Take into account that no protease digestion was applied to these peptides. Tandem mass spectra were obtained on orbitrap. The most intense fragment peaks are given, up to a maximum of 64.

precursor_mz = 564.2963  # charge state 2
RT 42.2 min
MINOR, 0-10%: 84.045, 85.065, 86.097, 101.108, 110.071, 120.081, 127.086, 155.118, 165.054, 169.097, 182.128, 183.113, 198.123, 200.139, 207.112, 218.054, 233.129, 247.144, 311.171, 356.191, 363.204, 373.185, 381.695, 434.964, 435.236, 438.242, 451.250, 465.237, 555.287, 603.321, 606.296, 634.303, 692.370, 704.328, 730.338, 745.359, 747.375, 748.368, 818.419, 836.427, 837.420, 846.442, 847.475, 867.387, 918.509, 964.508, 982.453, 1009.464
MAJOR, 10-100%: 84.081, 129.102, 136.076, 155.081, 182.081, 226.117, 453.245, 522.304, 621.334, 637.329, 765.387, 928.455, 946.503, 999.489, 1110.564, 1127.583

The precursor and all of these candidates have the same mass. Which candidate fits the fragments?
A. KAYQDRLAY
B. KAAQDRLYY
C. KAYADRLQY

Result: A, KAYQDRLAY.

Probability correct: 99%
Peak labels: y1 at 182.081, y4 at 522.304, y5 at 637.329, y6 at 765.387, y7 at 928.455, y8 at 999.489, b2 at 200.139, b3 at 363.204, b5 at 606.296, b6^2 at 381.695, b7^2 at 438.242, b8 at 946.503, y6-H2O at 747.375, y6-NH3 at 748.368, y8-NH3 at 982.453, b2-H2O at 182.128, b2-NH3 at 183.113, b6-NH3 at 745.359, b6-NH3^2 at 373.185, b8-NH3^2 at 465.237, a1 at 101.108, a8 at 918.509, precursor-H2O^2 at 555.287, precursor at 1127.583, Q-NH3 immonium at 84.045, K-NH3 immonium at 84.081, L/I immonium at 86.097, Y immonium at 136.076